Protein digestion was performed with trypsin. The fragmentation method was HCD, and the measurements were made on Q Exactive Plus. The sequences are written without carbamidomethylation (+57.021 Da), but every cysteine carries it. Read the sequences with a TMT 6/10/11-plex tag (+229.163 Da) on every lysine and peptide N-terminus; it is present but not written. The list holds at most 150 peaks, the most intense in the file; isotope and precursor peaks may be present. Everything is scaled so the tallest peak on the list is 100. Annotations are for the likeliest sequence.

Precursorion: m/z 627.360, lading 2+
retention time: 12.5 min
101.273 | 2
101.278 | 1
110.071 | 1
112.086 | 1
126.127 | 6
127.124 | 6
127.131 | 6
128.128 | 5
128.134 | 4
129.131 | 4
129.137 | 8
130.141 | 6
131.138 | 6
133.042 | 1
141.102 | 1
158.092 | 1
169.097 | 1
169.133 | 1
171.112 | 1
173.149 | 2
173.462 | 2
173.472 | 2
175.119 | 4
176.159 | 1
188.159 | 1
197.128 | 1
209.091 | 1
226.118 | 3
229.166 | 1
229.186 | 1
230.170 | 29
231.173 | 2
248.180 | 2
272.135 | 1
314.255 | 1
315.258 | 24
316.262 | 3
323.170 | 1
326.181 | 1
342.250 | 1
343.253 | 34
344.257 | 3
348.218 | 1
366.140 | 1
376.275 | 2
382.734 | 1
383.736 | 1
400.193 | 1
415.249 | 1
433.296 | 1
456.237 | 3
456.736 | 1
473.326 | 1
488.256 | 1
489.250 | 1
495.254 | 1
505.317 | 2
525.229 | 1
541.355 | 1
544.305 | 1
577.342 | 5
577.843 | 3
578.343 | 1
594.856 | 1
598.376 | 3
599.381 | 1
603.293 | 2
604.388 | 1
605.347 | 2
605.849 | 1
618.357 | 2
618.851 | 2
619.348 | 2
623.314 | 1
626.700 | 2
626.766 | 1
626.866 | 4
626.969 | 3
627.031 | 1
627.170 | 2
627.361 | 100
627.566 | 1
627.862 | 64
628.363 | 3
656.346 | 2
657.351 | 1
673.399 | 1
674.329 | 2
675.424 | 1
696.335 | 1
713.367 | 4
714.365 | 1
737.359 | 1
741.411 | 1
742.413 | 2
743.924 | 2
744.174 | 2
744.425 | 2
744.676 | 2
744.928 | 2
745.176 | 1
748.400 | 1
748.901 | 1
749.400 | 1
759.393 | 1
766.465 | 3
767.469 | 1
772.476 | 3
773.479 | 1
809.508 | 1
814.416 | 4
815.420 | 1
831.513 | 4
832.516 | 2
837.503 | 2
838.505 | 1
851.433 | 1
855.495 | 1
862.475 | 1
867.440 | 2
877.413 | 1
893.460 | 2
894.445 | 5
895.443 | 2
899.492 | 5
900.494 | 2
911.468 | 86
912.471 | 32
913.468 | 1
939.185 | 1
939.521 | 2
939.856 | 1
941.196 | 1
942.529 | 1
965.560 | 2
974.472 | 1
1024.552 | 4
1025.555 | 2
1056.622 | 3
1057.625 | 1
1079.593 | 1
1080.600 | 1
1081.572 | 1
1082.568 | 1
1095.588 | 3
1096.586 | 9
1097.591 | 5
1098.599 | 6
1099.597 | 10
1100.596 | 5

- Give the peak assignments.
  112.086 = immonium R-NH3, 126.127 = tag reporter, 127.124 = tag reporter, 127.131 = tag reporter, 128.128 = tag reporter, 128.134 = tag reporter, 129.131 = tag reporter, 129.137 = tag reporter, 130.141 = tag reporter, 131.138 = tag reporter, 141.102 = internal PA-CO, 158.092 = y1-NH3, 169.097 = internal PA, 175.119 = y1, 226.118 = internal GPA, 230.170 = tag ion, 231.173 = tag ion isotope, 272.135 = y2-NH3, 315.258 = a1, 316.262 = a1 isotope, 343.253 = b1, 344.257 = b1 isotope, 400.193 = y3-NH3, 456.237 = y9++, 456.736 = y9++ isotope, 488.256 = y4, 495.254 = internal PTGPAA, 541.355 = b3, 598.376 = b4, 599.381 = b4 isotope, 618.357 = precursor-H2O++, 618.851 = precursor-NH3++, 619.348 = precursor-NH3++ isotope, 627.361 = precursor++, 627.862 = precursor++ isotope, 628.363 = precursor++ 2nd isotope, 656.346 = y6, 657.351 = y6 isotope, 696.335 = y7-NH3, 713.367 = y7, 714.365 = y7 isotope, 766.465 = b6, 767.469 = b6 isotope, 809.508 = a7, 814.416 = y8, 815.420 = y8 isotope, 837.503 = b7, 838.505 = b7 isotope, 893.460 = y9-H2O, 894.445 = y9-NH3, 895.443 = y9-NH3 isotope, 911.468 = y9, 912.471 = y9 isotope, 913.468 = y9 2nd isotope, 965.560 = b8, 1079.593 = b9, 1080.600 = b9 isotope

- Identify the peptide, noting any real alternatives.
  {"IPTGPAAQNR": "99%"}

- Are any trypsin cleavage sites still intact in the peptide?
  None present.